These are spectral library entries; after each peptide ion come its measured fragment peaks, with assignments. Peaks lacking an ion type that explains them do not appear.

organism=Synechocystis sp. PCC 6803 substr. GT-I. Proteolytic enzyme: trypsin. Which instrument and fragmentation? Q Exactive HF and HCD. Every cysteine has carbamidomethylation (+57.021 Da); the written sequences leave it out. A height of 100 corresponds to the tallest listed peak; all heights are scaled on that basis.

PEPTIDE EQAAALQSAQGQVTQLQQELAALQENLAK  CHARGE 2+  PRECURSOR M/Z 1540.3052
218.1499 8 y2
240.0978 7 b2-H2O
242.1499 10 internal-LQ
258.1085 11 b2
311.1348 21 b3-H2O
313.1870 7 internal-ALQ
327.2024 8 internal-AAAL
329.1454 12 b3
331.2338 10 y3
382.1720 33 b4-H2O
400.1825 13 b4
415.1926 6 internal-QSAQ
445.2768 33 y4
453.2092 58 b5-H2O
471.2205 32 b5
556.3096 12 y5-H2O
566.2934 36 b6-H2O
574.3195 37 y5
584.3033 36 b6
684.3699 12 y6-H2O
685.3532 17 y6-NH3
694.3518 12 b7-H2O
695.3400 9 b7-NH3
702.3778 76 y6
712.3607 24 b7
781.3826 16 b8-H2O
799.3925 18 b8
815.4619 80 y7
852.4213 12 b9-H2O
870.4280 14 b9
886.4990 97 y8
957.5364 81 y9
980.4778 6 b10-H2O
981.4712 7 b10-NH3
998.4904 19 b10
1037.5027 10 b11-H2O
1055.5143 11 b11
1070.6211 47 y10
1165.5601 7 b12-H2O
1166.5472 7 b12-NH3
1183.5675 17 b12
1199.6626 41 y11
1264.6305 20 b13-H2O
1282.6394 27 b13
1309.7014 7 y12-H2O
1310.7000 15 y12-NH3
1327.7219 42 y12
1437.7677 10 y13-H2O
1438.7562 26 y13-NH3
1455.7806 61 y13
1511.7461 8 b15
1531.7786 9 precursor-NH3++
1568.8651 59 y14
1606.8140 8 b16-H2O
1607.8168 9 b16-NH3
1624.8333 14 b16
1679.8943 15 y15-NH3
1696.9246 39 y15
1752.8944 8 b17
1780.9501 10 y16-NH3
1797.9725 100 y16
1880.0216 6 y17-NH3
1897.0414 46 y17
2008.0725 8 y18-NH3
2025.1013 16 y18
2065.1011 13 y19-NH3
2082.1221 82 y19
2193.1555 21 y20-NH3
2210.1775 28 y20
2281.2178 29 y21
2351.2336 9 y22-NH3
2368.2512 46 y22
2479.2876 13 y23-NH3
2496.3030 16 y23
Estimated confidence: firm, 99%